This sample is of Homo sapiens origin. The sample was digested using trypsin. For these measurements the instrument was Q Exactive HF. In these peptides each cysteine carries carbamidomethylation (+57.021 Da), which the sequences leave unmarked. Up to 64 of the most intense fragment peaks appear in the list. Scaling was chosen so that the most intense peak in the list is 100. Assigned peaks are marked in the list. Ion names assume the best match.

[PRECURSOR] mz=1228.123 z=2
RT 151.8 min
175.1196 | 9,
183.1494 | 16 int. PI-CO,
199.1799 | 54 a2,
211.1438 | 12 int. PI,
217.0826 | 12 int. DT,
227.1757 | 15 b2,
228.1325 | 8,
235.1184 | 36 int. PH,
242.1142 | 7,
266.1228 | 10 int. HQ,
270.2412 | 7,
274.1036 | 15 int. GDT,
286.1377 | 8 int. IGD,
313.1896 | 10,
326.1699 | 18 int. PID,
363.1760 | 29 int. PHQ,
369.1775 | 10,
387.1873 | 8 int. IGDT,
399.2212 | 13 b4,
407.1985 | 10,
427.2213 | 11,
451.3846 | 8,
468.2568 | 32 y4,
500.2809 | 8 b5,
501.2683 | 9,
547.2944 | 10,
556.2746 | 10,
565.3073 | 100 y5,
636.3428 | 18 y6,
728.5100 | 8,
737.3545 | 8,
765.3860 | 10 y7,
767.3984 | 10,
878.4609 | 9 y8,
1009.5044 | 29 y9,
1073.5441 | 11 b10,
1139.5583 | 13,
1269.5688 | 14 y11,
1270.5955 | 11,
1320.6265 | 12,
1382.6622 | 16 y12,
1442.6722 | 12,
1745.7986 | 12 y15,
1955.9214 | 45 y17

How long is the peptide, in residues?
It has 22 residues.

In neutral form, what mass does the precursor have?
First m/z − 1.00728, then × 2: 2454.231 Da.

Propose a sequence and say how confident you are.
LIGDTPIDTFLMEMLEAPHQLA
Reliability: 99%

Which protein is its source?
Retinoic acid receptor RXR-beta (RXRB, P28702), residues 512 to 533.